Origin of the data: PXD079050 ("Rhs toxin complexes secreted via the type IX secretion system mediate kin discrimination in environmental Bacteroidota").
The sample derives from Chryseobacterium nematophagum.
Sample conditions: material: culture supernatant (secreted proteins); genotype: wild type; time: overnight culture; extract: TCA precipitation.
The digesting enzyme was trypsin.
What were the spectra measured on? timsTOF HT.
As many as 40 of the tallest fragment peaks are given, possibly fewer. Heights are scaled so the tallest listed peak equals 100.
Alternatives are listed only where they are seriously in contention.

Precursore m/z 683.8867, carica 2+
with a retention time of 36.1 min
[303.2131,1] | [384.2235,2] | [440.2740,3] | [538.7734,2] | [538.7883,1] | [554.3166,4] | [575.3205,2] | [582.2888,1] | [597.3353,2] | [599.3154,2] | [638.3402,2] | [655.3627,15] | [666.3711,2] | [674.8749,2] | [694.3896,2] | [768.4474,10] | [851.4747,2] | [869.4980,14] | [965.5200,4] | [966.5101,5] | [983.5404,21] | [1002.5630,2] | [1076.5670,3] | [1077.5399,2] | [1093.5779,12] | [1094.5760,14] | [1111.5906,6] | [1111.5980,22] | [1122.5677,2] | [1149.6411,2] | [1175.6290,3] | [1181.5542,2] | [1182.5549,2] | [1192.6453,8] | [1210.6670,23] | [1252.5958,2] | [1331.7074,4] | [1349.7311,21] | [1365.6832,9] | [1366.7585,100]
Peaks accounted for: 1366.7585 = p | 1210.6670 = y10 | 1111.5980 = y9 | 983.5404 = y8 | 655.3627 = y5 | 869.4980 = y7 | 1094.5760 = y9-NH3 | 1093.5779 = y9-H2O | 768.4474 = y6 | 1192.6453 = b11 | 966.5101 = y8-NH3 | 554.3166 = y4 | 965.5200 = y8-H2O | 1175.6290 = b11-NH3 | 440.2740 = y3 | 638.3402 = y5-NH3 | 674.8749 = p-H2O(2+) | 694.3896 = b7-H2O | 599.3154 = b6 | 384.2235 = b4 | 582.2888 = b6-NH3 | 303.2131 = y2
Candidate sequences: {"GVVQNTITNHKR": 0.99}
PTMs: none
Calculated mass: 1365.7477 Da
Bond coverage: 10 of 11
Protein: RHS repeat-associated core domain-containing protein (D1632_15395, A0A3M7L9P9)
Residues: 464-475
Species: Chryseobacterium nematophagum
Cleavage: one end was not made by the enzyme
Order not shown by the fragments: G1-V2